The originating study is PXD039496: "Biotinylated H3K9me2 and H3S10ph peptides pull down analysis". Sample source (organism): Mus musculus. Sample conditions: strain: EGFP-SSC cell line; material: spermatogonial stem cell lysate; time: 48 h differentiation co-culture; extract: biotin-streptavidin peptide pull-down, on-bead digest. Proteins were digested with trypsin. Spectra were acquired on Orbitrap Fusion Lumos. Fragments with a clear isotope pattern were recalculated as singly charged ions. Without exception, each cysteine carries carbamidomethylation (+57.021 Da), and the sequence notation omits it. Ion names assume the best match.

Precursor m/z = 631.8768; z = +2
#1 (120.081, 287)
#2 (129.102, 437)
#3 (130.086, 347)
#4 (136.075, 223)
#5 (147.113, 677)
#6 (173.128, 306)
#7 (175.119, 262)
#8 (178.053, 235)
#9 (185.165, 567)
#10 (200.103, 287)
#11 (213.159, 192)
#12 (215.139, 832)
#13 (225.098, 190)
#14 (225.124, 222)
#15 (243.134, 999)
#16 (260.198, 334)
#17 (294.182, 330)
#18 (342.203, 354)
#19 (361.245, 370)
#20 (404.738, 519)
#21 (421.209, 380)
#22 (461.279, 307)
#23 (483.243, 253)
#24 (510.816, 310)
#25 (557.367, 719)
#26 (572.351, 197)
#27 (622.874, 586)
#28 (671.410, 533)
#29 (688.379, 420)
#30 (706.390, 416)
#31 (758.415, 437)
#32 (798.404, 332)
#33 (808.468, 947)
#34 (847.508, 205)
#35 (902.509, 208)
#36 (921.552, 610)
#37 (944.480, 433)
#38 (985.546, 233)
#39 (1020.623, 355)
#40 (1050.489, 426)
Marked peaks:
y1 147.113
y2 260.198
y3 361.245
y5 557.367
y6 671.410
y7 808.468
y7²⁺ 404.738
y8 921.552
y8²⁺ 461.279
y9 1020.623
y9²⁺ 510.816
b2 243.134
b3 342.203
b6 706.390
b8 902.509
y1-H2O 129.102
y1-NH3 130.086
b2-H2O 225.124
b6-H2O 688.379
b9-H2O 985.546
a2 215.139
precursor-H2O²⁺ 622.874
int(LV-CO) 185.165
int(LV) 213.159
Match: ELVLHNPVTLK (very high, 99%)
PTMs: none
Calculated mass: 1261.7394 Da
Bonds covered: 8 of 10
Source protein: Probable ATP-dependent RNA helicase DDX56 (Ddx56, Q9D0R4)
Residues: 209-219
Species: Mus musculus
Residues the ladder does not order: E1-L2, P7-V8